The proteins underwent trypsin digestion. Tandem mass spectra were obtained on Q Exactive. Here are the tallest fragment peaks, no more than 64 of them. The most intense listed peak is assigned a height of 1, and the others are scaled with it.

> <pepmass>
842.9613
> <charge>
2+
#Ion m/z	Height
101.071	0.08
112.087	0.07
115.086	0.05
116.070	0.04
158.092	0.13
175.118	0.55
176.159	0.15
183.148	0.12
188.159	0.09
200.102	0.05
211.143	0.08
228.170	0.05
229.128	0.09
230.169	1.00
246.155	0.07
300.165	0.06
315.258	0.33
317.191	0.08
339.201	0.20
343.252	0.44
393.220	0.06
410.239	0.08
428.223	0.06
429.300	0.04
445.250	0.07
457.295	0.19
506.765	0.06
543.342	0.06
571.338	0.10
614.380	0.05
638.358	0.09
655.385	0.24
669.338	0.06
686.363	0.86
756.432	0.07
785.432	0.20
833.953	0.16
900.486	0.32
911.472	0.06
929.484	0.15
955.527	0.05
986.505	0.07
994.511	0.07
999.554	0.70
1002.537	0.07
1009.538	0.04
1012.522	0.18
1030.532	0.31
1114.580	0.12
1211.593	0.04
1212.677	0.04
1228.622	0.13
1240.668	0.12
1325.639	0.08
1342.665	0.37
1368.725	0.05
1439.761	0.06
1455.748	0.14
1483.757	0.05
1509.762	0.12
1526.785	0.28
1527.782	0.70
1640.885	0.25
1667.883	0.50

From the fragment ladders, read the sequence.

The 2+ precursor at m/z 842.9613 corresponds to a neutral mass of 1683.908 Da.

y series, read from the C-terminus, beginning at water plus a proton (19.018):
y1 175.118: +156.100 = R
y2 246.155: +71.037 = A
y3 317.191: +71.036 = A
y4 445.250: +128.059 = Q
y6 655.385: +210.135 = a gap that could be L/I + P
y7 756.432: +101.047 = T
y9 900.486: +144.054 = a gap that could be G + S
y10 999.554: +99.068 = V
y11 1114.580: +115.026 = D
y12 1228.622: +114.042 = N
y13 1342.665: +114.043 = N
Spacing between the final y ion and MH+: 342.25 = L/I with the terminal +229.16

b-ion series, N-terminus onward, starting at 1.007 (a proton):
b1 343.252: +342.245 = L/I with the terminal +229.16
b2 457.295: +114.043 = N
b3 571.338: +114.043 = N
b4 686.363: +115.025 = D
b5 785.432: +99.069 = V
b7 929.484: +144.052 = a gap that could be G + S
b8 1030.532: +101.048 = T
b10 1240.668: +210.136 = a gap that could be L/I + P
b11 1368.725: +128.057 = Q
b12 1439.761: +71.036 = A
Last b -> MH+ - H2O (whole peptide): 227.14 = a gap that could be A + R, or L/I + N, or Q + V

Partial sequence: [TMT6plex]-LNNDV<144.052>T<210.136>QAAR. Each L may be isoleucine.

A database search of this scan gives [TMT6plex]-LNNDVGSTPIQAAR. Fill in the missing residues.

GS weighs 144.053, for the gap of 144.052.
PI weighs 210.137, for the gap of 210.136.
Its calculated mass is 1683.911 Da, and the precursor gives 1683.908.

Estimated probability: 99%
Explained peaks:
175.118,y1
246.155,y2
317.191,y3
445.250,y4
655.385,y6
756.432,y7
900.486,y9
999.554,y10
1114.580,y11
1228.622,y12
1342.665,y13
343.252,b1
457.295,b2
571.338,b3
686.363,b4
785.432,b5
929.484,b7
1030.532,b8
1240.668,b10
1368.725,b11
1439.761,b12
158.092,y1-NH3
229.128,y2-NH3
300.165,y3-NH3
428.223,y4-NH3
638.358,y6-NH3
1211.593,y12-NH3
1325.639,y13-NH3
669.338,b4-NH3
911.472,b7-H2O
1012.522,b8-H2O
315.258,a1
429.300,a2
543.342,a3
1002.537,a8
1212.677,a10
833.953,precursor-H2O^2
183.148,int. PI-CO
200.102,int. QA
211.143,int. PI
339.201,int. PIQ
410.239,int. PIQA
101.071,immonium Q
112.087,immonium R-NH3
230.169,intact tag